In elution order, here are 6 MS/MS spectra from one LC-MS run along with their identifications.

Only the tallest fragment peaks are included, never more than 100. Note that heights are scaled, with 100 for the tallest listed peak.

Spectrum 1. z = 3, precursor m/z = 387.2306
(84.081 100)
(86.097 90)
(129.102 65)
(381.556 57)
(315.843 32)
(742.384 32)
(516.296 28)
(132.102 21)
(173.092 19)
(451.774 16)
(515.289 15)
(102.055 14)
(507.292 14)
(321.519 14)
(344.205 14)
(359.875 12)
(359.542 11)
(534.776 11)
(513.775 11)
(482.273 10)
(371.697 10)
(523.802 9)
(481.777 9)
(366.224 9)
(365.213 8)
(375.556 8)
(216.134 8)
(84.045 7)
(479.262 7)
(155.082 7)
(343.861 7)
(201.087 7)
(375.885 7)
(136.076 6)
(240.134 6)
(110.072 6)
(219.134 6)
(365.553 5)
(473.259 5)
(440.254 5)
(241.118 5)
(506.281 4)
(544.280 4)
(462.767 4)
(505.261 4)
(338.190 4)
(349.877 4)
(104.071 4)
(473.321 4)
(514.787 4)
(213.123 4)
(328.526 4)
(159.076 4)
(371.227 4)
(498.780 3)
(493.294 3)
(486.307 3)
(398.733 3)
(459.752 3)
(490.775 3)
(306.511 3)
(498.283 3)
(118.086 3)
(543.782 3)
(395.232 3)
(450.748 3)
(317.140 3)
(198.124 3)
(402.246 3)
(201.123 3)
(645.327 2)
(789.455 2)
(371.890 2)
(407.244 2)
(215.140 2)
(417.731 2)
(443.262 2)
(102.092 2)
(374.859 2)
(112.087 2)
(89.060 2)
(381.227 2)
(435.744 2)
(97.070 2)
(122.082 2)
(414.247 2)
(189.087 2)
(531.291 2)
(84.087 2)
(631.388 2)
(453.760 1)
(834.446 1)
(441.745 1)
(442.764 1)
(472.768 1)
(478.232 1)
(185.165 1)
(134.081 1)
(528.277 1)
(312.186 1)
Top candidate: KESALRKQSL
Confidence: very strong
Calculated monoisotopic mass: 1158.6721 Da
Precursor error: -1.8 ppm
Assignments: 132.102 -> y(1) | 219.134 -> y(2) | 631.388 -> y(5) | 451.774 -> y(8)(2+) | 516.296 -> y(9)(2+) | 173.092 -> b(3)(2+) | 201.123 -> y(2)-H2O | 443.262 -> y(8)-NH3(2+) | 507.292 -> y(9)-H2O(2+) | 240.134 -> b(2)-H2O | 241.118 -> b(2)-NH3 | 462.767 -> b(8)-NH3(2+) | 506.281 -> b(9)-NH3(2+) | 381.227 -> p-H2O(3+) | 381.556 -> p-NH3(3+) | 84.045 -> imm E-H2O | 84.081 -> imm K-NH3 | 86.097 -> imm L/I | 102.055 -> imm E | 112.087 -> imm R-NH3

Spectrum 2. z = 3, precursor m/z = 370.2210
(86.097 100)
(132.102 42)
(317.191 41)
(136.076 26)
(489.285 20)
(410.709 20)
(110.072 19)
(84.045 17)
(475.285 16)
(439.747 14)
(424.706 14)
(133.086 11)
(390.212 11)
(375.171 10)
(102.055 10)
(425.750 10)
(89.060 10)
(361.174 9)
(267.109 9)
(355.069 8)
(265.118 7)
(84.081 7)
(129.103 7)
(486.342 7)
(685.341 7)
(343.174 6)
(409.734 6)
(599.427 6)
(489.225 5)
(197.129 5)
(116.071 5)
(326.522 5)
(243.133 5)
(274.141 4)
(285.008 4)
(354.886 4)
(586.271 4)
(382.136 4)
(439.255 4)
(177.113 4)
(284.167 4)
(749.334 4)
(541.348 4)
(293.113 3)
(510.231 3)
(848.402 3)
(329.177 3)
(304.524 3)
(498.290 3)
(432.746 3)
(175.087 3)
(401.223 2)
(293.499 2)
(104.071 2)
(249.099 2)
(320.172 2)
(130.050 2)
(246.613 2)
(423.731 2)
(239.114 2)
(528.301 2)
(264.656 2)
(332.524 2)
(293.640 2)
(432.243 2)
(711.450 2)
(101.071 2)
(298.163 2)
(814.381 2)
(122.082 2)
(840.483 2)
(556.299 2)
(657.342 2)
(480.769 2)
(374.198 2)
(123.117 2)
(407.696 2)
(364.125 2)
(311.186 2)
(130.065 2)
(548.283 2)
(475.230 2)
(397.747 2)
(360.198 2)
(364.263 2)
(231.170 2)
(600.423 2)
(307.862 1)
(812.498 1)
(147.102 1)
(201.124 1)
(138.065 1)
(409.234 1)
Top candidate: HEDKIRVVL
Confidence: very strong
Calculated monoisotopic mass: 1107.6400 Da
Precursor error: +1.0 ppm
Assignments: 132.102 -> y(1) | 231.170 -> y(2) | 486.342 -> y(4) | 599.427 -> y(5) | 364.263 -> y(6)(2+) | 267.109 -> b(2) | 382.136 -> b(3) | 510.231 -> b(4) | 390.212 -> b(6)(2+) | 439.747 -> b(7)(2+) | 489.285 -> b(8)(2+) | 249.099 -> b(2)-H2O | 364.125 -> b(3)-H2O | 246.613 -> b(4)-H2O(2+) | 480.769 -> b(8)-NH3(2+) | 239.114 -> a(2) | 84.045 -> imm E-H2O | 84.081 -> imm K-NH3 | 86.097 -> imm L/I | 102.055 -> imm E | 110.072 -> imm H

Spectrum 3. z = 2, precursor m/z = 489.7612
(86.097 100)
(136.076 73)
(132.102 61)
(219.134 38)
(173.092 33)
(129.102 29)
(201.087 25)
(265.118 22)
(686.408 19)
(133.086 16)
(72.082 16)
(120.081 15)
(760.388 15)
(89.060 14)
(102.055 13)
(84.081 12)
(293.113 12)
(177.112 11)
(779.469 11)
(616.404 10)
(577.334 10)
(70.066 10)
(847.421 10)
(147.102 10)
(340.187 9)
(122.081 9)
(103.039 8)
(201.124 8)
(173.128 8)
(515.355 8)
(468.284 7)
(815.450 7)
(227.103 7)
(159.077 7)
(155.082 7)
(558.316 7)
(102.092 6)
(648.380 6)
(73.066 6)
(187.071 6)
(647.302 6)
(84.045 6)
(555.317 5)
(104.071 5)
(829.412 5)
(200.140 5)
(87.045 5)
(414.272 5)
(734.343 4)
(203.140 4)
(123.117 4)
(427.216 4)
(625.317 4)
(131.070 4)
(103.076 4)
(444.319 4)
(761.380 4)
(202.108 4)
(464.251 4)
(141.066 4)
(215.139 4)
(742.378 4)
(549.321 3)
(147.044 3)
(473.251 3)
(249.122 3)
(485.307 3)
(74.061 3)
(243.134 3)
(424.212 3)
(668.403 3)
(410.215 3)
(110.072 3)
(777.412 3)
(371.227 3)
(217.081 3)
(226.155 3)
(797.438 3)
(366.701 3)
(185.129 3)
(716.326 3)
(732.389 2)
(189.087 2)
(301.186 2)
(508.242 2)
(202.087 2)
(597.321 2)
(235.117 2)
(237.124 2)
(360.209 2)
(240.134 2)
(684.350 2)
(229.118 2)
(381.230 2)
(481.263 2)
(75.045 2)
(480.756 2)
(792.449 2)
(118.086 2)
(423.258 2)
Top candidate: YEKPELSL
Confidence: very strong
Calculated monoisotopic mass: 977.5070 Da
Precursor error: +0.9 ppm
Assignments: 132.102 -> y(1) | 219.134 -> y(2) | 558.316 -> y(5) | 686.408 -> y(6) | 815.450 -> y(7) | 293.113 -> b(2) | 647.302 -> b(5) | 760.388 -> b(6) | 847.421 -> b(7) | 424.212 -> b(7)(2+) | 201.124 -> y(2)-H2O | 668.403 -> y(6)-H2O | 797.438 -> y(7)-H2O | 742.378 -> b(6)-H2O | 829.412 -> b(7)-H2O | 265.118 -> a(2) | 732.389 -> a(6) | 480.756 -> p-H2O(2+) | 215.139 -> EL-CO internal | 226.155 -> KP internal | 227.103 -> PE internal | 243.134 -> EL internal | 340.187 -> PEL internal | 427.216 -> PELS internal | 468.284 -> KPEL internal | 70.066 -> imm P | 84.045 -> imm E-H2O | 84.081 -> imm K-NH3 | 86.097 -> imm L/I | 102.055 -> imm E | 136.076 -> imm Y

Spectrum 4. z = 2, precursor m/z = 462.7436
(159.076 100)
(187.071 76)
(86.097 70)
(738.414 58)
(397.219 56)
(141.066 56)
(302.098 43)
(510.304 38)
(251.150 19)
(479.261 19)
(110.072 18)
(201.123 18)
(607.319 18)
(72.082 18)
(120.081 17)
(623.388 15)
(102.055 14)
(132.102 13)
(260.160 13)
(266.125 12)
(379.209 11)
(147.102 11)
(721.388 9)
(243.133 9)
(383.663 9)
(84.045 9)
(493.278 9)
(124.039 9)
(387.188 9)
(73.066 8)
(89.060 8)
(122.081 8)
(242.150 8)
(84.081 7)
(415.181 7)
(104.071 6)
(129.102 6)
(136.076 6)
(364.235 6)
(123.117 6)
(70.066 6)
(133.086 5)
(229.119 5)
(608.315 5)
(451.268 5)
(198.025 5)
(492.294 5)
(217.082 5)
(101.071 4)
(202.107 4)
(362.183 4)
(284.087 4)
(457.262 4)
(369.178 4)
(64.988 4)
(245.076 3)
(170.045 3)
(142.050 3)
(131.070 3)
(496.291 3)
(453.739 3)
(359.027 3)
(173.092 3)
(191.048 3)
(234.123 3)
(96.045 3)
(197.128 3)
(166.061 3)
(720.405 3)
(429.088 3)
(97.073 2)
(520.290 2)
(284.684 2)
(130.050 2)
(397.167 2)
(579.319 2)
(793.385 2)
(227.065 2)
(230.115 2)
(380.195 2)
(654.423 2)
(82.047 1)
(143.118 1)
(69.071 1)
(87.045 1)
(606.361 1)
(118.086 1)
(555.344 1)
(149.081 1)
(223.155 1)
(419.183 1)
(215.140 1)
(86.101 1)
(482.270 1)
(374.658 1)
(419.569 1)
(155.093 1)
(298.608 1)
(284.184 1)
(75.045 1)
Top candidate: GEDIIHQL
Confidence: very strong
Calculated monoisotopic mass: 923.4712 Da
Precursor error: +1.5 ppm
Assignments: 132.102 -> y(1) | 260.160 -> y(2) | 397.219 -> y(3) | 510.304 -> y(4) | 623.388 -> y(5) | 738.414 -> y(6) | 187.071 -> b(2) | 302.098 -> b(3) | 415.181 -> b(4) | 793.385 -> b(7) | 242.150 -> y(2)-H2O | 243.133 -> y(2)-NH3 | 379.209 -> y(3)-H2O | 380.195 -> y(3)-NH3 | 492.294 -> y(4)-H2O | 493.278 -> y(4)-NH3 | 606.361 -> y(5)-NH3 | 720.405 -> y(6)-H2O | 721.388 -> y(6)-NH3 | 284.087 -> b(3)-H2O | 397.167 -> b(4)-H2O | 159.076 -> a(2) | 387.188 -> a(4) | 453.739 -> p-H2O(2+) | 201.123 -> DI-CO internal | 217.082 -> ED-CO internal | 223.155 -> IH-CO internal | 227.065 -> ED-H2O internal | 229.119 -> DI internal | 245.076 -> ED internal | 251.150 -> IH internal | 266.125 -> HQ internal | 364.235 -> IIH internal | 479.261 -> DIIH internal | 84.045 -> imm E-H2O | 86.097 -> imm L/I | 101.071 -> imm Q | 102.055 -> imm E | 110.072 -> imm H

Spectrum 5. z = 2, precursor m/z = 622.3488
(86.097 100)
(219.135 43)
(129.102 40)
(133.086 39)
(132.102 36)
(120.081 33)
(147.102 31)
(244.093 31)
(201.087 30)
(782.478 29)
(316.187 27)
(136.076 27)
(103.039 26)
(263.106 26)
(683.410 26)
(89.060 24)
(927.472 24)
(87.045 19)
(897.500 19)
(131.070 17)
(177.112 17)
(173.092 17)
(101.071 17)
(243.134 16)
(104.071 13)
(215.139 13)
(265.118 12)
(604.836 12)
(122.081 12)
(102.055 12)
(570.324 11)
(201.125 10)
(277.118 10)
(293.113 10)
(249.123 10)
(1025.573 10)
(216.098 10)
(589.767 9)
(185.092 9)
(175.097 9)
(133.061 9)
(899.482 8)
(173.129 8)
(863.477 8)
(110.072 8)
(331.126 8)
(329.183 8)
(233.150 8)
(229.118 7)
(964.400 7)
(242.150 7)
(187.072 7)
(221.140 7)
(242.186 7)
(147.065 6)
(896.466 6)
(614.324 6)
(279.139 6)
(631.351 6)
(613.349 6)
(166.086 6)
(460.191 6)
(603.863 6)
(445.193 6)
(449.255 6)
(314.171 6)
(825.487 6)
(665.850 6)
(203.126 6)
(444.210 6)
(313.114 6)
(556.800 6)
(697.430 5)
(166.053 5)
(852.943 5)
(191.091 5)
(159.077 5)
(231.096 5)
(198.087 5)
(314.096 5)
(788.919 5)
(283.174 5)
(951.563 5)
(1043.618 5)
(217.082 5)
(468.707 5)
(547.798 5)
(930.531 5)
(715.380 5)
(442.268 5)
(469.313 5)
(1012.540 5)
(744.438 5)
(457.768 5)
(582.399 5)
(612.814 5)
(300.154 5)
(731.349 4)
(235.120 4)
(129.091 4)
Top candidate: AELKQIVDQSL
Confidence: very strong
Calculated monoisotopic mass: 1242.6820 Da
Precursor error: +0.9 ppm
Assignments: 132.102 -> y(1) | 219.135 -> y(2) | 930.531 -> y(8) | 1043.618 -> y(9) | 201.087 -> b(2) | 314.171 -> b(3) | 442.268 -> b(4) | 570.324 -> b(5) | 683.410 -> b(6) | 782.478 -> b(7) | 897.500 -> b(8) | 449.255 -> b(8)(2+) | 1025.573 -> b(9) | 556.800 -> b(10)(2+) | 201.125 -> y(2)-H2O | 329.183 -> y(3)-H2O | 444.210 -> y(4)-H2O | 445.193 -> y(4)-NH3 | 547.798 -> b(10)-H2O(2+) | 173.092 -> a(2) | 613.349 -> p-H2O(2+) | 313.114 -> DQS-H2O internal | 331.126 -> DQS internal | 469.313 -> KQIV internal | 86.097 -> imm L/I | 101.071 -> imm Q | 102.055 -> imm E

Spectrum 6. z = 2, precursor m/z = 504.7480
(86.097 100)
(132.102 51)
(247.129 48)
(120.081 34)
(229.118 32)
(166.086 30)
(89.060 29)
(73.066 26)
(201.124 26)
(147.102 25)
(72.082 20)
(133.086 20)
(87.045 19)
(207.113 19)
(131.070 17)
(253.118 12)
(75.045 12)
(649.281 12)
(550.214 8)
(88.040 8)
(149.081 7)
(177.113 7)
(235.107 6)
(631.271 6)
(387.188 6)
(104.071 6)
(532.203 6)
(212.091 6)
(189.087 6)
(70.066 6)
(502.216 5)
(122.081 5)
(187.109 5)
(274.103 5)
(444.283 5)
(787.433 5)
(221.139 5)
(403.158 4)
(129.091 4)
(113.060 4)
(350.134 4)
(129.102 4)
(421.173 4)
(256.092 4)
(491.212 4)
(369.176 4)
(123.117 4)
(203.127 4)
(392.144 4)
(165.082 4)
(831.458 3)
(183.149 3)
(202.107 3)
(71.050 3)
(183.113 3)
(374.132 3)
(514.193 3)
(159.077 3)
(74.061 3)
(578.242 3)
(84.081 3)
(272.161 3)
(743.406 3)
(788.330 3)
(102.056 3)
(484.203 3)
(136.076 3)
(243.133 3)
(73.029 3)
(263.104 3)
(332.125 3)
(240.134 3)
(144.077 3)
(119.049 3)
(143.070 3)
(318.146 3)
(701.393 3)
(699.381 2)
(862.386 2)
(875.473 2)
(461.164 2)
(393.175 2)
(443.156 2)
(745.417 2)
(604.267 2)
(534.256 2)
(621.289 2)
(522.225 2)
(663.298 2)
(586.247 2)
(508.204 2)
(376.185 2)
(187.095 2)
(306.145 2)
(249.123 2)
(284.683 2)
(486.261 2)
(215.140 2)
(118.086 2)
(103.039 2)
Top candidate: VEFDSAIDL
Confidence: very strong
Calculated monoisotopic mass: 1007.4811 Da
Precursor error: +0.3 ppm
Assignments: 132.102 -> y(1) | 247.129 -> y(2) | 229.118 -> b(2) | 376.185 -> b(3) | 491.212 -> b(4) | 578.242 -> b(5) | 649.281 -> b(6) | 631.271 -> b(6)-H2O | 201.124 -> a(2) | 621.289 -> a(6) | 159.077 -> SA internal | 235.107 -> FD-CO internal | 256.092 -> DSA-H2O internal | 263.104 -> FD internal | 272.161 -> SAI internal | 274.103 -> DSA internal | 332.125 -> FDS-H2O internal | 350.134 -> FDS internal | 374.132 -> EFD-H2O internal | 387.188 -> DSAI internal | 392.144 -> EFD internal | 421.173 -> FDSA internal | 72.082 -> imm V | 86.097 -> imm L/I | 88.040 -> imm D | 102.056 -> imm E | 120.081 -> imm F

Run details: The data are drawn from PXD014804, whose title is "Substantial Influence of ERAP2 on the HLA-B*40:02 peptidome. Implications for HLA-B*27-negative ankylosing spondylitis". Sample: Homo sapiens. Conditions of this sample: strain: HMy2.C1R transfected with HLA-B*40:02; material: B lymphoblastoid cells; extract: HLA class I-bound peptides (W6/32 immunoaffinity, acid elution). No enzymatic digestion preceded the measurement of these peptides. Instrument: Q Exactive; fragmentation: HCD.